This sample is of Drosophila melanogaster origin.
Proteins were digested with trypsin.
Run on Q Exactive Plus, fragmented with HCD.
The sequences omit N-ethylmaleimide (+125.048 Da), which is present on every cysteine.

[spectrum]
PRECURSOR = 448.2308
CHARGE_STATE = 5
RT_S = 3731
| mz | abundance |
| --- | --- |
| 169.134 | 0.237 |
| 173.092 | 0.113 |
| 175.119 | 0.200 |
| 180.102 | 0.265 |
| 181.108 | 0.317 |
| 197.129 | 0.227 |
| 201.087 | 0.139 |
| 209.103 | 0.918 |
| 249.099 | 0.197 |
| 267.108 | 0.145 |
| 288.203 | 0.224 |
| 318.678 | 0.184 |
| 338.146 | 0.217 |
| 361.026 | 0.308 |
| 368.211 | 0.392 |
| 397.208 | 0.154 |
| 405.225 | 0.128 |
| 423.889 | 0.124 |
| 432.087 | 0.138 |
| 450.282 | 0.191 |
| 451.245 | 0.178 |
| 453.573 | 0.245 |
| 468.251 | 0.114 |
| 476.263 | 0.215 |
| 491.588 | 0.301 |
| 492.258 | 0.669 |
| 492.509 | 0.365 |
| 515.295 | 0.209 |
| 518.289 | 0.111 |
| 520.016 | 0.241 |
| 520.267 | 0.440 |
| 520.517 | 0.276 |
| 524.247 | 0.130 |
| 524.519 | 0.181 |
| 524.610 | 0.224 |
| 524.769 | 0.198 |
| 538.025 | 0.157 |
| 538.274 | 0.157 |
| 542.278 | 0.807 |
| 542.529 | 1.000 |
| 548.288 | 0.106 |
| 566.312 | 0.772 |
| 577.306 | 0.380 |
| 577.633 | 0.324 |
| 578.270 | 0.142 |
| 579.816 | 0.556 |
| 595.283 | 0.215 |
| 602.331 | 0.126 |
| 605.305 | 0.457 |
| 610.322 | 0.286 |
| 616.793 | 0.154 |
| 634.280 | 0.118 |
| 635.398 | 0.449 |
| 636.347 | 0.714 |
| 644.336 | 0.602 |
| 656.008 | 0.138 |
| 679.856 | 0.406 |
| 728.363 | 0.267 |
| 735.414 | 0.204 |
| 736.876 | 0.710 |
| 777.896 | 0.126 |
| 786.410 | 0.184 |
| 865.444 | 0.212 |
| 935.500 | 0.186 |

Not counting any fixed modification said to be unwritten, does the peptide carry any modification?
None.

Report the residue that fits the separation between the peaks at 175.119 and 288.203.
Delta = 113.084; match: leucine or isoleucine (L/I) (residue mass 113.084).

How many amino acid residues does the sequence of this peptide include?
Number of residues: 20.

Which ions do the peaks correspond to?
ion	m/z
y1	175.119
y2	288.203
int. AEH	338.146
y7(2+)	451.245
y11(3+)	453.573
y12(3+)	491.588
y8(2+)	515.295
y13(3+)	524.610
y14(3+)	548.288
y9(2+)	579.816
b6	595.283
y16(3+)	610.322
y10(2+)	644.336
y17(3+)	656.008
y11(2+)	679.856
y12-17(2+)	728.363
y12(2+)	736.876
y13-17(2+)	777.896
y13(2+)	786.410
y15(2+)	865.444

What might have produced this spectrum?
AAEHVSAVNAEEKQRAEELR
How sure: almost certain, 99%
Probably co-isolated: HAPVAEVGEKFR/3 at m/z 447.24, with b2 209.103, b4 405.225, y3 450.282, b5 476.263, b6 605.305, y5 636.347, y6 735.414, y8 935.500